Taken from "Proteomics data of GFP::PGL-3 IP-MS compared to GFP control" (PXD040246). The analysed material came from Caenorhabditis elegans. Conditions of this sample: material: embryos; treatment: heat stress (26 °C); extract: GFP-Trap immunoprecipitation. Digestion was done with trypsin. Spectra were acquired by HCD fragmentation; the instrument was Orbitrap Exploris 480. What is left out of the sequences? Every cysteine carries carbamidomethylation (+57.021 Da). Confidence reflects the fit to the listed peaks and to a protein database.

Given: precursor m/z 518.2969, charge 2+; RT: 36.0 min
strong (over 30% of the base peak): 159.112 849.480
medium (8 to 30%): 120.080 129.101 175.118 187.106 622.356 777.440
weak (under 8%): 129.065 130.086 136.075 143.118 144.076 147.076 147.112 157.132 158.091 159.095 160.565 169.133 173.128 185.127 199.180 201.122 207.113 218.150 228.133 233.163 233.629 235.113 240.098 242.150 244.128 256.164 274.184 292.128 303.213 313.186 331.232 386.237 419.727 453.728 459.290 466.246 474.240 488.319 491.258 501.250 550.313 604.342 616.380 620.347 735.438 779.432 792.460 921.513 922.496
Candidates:
* SVGGLYGALAK: 99%
Mods: none; Molecular formula: C47H78N12O14; Calculated mass: 1034.5760 Da; Error: +3.1 ppm; Bonds covered: 8 of 10; Species: Caenorhabditis elegans; Stretches of unproven order: S1-V2, G7-A8
Explained peaks:
159.11,a2
849.48,y9
187.11,b2
622.36,y6
129.10,y1-H2O
136.08,imm Y
459.29,y5
331.23,y3
185.13,int AL
147.11,y1
157.13,int AL-CO
218.15,y2
792.46,y8
201.12,y2-NH3
292.13,int YGA
129.07,int GA
130.09,y1-NH3
228.13,int GGL
256.16,int ALA
735.44,y7
244.13,b3
242.15,int GAL
313.19,int GALA